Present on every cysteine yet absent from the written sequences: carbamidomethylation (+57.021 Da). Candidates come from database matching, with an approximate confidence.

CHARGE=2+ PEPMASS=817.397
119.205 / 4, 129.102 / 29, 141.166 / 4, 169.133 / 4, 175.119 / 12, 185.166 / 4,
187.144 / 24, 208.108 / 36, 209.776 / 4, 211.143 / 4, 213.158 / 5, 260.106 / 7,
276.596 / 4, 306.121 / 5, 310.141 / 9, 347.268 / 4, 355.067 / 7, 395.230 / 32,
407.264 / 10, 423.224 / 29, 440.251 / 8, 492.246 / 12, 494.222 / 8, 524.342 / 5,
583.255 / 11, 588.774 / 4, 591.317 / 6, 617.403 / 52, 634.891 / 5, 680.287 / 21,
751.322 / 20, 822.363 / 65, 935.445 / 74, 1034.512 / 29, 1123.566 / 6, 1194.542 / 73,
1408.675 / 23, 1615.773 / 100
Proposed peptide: QPTICVIAAGEMGMR [0.99]
Mods: only the fixed ones
Elemental formula: C67H116N20O21S3
Calculated monoisotopic mass: 1632.7786 Da
Intensity explained: 58%
Backbone bonds with an ion: 9 of 14
From protein: Large ribosomal subunit protein uL1 (rpl1p, A0A060HL59)
Protein positions: 68-82
Taxon: Nitrososphaera viennensis
Observed mass: 1632.779 Da
Order taken from the database: Q1-P2, T3-I4, G10-E11, M12-M14
Peak annotations:
ion	m/z
y1	175.119
internal VI-CO	185.166
b2-H2O	208.108
internal VI	213.158
internal CV	260.106
b3-NH3	310.141
b4-NH3	423.224
b4	440.251
y4	494.222
b5-NH3	583.255
y11-H2O²⁺	588.774
y6	680.287
y7	751.322
y8	822.363
y9	935.445
y10	1034.512
y11	1194.542
y13	1408.675

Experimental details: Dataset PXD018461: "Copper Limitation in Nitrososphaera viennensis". The sample analysed here came from Nitrososphaera viennensis EN76. Recorded for this sample: strain: EN76; material: cells; treatment: copper limitation (TETA chelator); time: 13 days; extract: TRIzol protein extract. Cleaved with trypsin. Instrument used: Q Exactive Plus. Note that fragments of known charge are reported as if singly charged.